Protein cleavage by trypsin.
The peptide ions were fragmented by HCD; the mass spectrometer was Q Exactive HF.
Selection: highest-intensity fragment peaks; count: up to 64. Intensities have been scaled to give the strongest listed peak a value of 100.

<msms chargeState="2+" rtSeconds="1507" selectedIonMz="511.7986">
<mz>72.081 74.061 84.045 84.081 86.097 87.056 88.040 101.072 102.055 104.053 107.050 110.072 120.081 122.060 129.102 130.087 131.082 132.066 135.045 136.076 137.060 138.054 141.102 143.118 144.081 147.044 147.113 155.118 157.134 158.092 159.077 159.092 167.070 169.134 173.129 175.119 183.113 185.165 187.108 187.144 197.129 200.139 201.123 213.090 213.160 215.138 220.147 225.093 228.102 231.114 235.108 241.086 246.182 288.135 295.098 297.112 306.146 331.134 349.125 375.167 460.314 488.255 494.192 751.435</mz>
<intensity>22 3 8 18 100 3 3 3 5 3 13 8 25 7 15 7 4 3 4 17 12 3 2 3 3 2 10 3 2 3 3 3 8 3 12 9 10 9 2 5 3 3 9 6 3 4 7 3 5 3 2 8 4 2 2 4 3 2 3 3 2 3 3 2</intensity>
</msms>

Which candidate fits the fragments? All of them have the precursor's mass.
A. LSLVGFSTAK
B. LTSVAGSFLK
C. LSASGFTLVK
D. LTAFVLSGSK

Answer: C
The b and y ion matches total 2 for A, 2 for B, 5 for C and 2 for D.

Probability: 99%
Peak labels:
y1+: 147.11
y2+: 246.18
y4+: 460.31
y7+: 751.44
b2+: 201.12
y1-H2O+: 129.10
y1-NH3+: 130.09
b2-H2O+: 183.11
a2+: 173.13
internal-SA-CO: 131.08
internal-SA: 159.08
internal-LV-CO: 185.17
internal-TL-CO: 187.14
internal-TL-H2O: 197.13
internal-LV: 213.16
internal-TL: 215.14
internal-GFT-H2O: 288.14
internal-GFT: 306.15
imm V: 72.08
imm T: 74.06
imm K-NH3: 84.08
imm L/I: 86.10
imm F: 120.08